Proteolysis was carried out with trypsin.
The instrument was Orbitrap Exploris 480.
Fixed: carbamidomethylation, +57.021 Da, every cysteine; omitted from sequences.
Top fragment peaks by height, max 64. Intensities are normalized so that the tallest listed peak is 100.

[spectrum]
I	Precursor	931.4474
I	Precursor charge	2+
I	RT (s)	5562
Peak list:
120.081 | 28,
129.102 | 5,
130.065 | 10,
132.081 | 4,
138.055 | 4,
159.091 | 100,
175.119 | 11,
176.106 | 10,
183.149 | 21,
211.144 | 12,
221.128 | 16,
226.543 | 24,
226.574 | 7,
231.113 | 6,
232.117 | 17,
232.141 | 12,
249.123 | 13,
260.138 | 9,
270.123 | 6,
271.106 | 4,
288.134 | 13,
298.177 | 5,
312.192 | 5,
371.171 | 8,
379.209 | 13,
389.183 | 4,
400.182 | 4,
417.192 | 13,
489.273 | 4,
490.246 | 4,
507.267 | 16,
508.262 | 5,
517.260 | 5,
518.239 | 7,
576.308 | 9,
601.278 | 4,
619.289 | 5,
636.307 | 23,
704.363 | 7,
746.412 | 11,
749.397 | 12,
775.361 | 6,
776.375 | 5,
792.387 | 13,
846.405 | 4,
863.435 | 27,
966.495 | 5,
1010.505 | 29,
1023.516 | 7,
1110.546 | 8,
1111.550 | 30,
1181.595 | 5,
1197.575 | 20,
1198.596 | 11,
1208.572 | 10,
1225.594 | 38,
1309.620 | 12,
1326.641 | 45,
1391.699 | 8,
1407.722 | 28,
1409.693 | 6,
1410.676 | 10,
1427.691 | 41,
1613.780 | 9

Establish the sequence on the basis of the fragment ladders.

The 2+ precursor at m/z 931.4474 corresponds to a neutral mass of 1860.880 Da.

y series, C-terminal residue first, counted from water plus a proton (19.018):
y1 175.119: +156.101 = R
y2 232.141: +57.022 = G
y3 379.209: +147.068 = F
y4 507.267: +128.058 = Q
y5 636.307: +129.040 = E
y6 749.397: +113.090 = L/I
y7 863.435: +114.038 = N
y8 1010.505: +147.070 = F
y9 1111.550: +101.045 = T
y10 1225.594: +114.044 = N
y11 1326.641: +101.047 = T
y12 1427.691: +101.050 = T
y13 1613.780: +186.089 = W
From the last y ion up to MH+: 248.11 = a gap that fits F + T (order open)

So far the sequence reads [248.11 Da]WTTNTFNLEQFGR, with masses in place of the unread parts. Read L as L or I.

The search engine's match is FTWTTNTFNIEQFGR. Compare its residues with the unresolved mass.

248.11 = FT (calculated 248.116)
Calculated mass 1860.879 Da; observed 1860.880 Da.

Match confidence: high
Matched peaks: 120.081 -> imm(F) | 159.091 -> imm(W) | 175.119 -> y1 | 221.128 -> a2 | 231.113 -> b2-18 | 232.141 -> y2 | 249.123 -> b2 | 260.138 -> TW-28 internal | 270.123 -> TW-18 internal | 288.134 -> TW internal | 371.171 -> TWT-18 internal | 379.209 -> y3 | 389.183 -> TWT internal | 417.192 -> b3-18 | 490.246 -> y4-17 | 507.267 -> y4 | 518.239 -> b4-18 | 619.289 -> b5-18 | 636.307 -> y5 | 749.397 -> y6 | 846.405 -> y7-17 | 863.435 -> y7 | 1010.505 -> y8 | 1111.550 -> y9 | 1208.572 -> b10-18 | 1225.594 -> y10 | 1309.620 -> y11-17 | 1326.641 -> y11 | 1409.693 -> y12-18 | 1410.676 -> y12-17 | 1427.691 -> y12 | 1613.780 -> y13